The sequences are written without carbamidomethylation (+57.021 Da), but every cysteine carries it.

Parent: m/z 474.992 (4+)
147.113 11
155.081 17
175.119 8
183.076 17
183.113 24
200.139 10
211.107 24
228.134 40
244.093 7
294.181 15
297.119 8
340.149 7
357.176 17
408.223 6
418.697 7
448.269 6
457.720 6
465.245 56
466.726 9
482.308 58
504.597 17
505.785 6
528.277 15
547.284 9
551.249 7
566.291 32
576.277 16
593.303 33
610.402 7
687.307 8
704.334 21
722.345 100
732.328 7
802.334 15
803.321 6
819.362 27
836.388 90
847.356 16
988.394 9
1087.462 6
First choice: EAGGASREEN(deam)GEVKPLPR
Confidence: high
Modified residues: deamidation on N10
Chemical formula: C78H129N25O30
Explained intensity: 23%
Bond coverage: 9 of 17
Source protein: Lysine-specific demethylase RSBN1L (RSBN1L, Q6PCB5)
Residues the ladder does not order: E1-A2, S6-E9, G11-V13, P15-P17
Fragment matches: y1 175.12; b2-18 183.08; b4-18 297.12; y8^2 448.27; y4 482.31; y13^3 504.60; y9^2 505.79; y14^3 528.28; y15^3 547.28; y16^3 566.29; y5 610.40

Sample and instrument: Source organism: Homo sapiens. Conditions of this sample: strain: HEK293T; material: cells. Protease: trypsin. Acquired with HCD fragmentation.